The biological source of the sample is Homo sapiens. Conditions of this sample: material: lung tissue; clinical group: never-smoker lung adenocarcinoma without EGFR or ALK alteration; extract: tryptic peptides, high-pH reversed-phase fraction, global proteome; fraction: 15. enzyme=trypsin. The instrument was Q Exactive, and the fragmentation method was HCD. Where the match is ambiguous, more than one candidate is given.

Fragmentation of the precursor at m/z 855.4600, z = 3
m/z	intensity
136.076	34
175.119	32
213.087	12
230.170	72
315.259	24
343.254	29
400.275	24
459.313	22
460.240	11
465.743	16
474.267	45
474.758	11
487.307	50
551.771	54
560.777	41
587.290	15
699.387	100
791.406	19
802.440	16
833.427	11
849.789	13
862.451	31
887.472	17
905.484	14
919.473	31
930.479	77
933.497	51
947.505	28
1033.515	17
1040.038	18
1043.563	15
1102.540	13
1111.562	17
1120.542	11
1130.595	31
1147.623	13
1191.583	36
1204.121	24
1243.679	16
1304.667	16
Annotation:
* 136.08 = Imm-Y
* 175.12 = y1
* 213.09 = PD internal
* 230.17 = cleaved tag
* 315.26 = a1
* 343.25 = b1
* 400.28 = b2
* 459.31 = a3
* 465.74 = y8-NH3++
* 474.27 = y4
* 487.31 = b3
* 699.39 = b5
* 833.43 = y7-NH3
* 849.79 = precursor-NH3+++
* 862.45 = b6
* 919.47 = b7
* 930.48 = y8-NH3
* 933.50 = y17++
* 947.51 = y8
* 1033.52 = b8
* 1043.56 = y9-NH3
* 1102.54 = b9-H2O
* 1111.56 = y21++
* 1120.54 = b9
* 1130.60 = y10-NH3
* 1147.62 = y10
* 1191.58 = b10
* 1243.68 = y11-NH3
* 1304.67 = b11
What it could be:
  (tmt)-LGSPDYGNSALLSLPGYRPTTR, probability 99%
Modifications: a TMT 6/10/11-plex tag on the N-terminus
Calculated monoisotopic mass: 2563.3597 Da
Precursor mass error: -0.6 ppm
Explained intensity: 79%
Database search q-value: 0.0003
Protein match: Nuclear mitotic apparatus protein 1 (NUMA1, Q14980)
Location: 1860-1881
Measured neutral mass: 2563.358 Da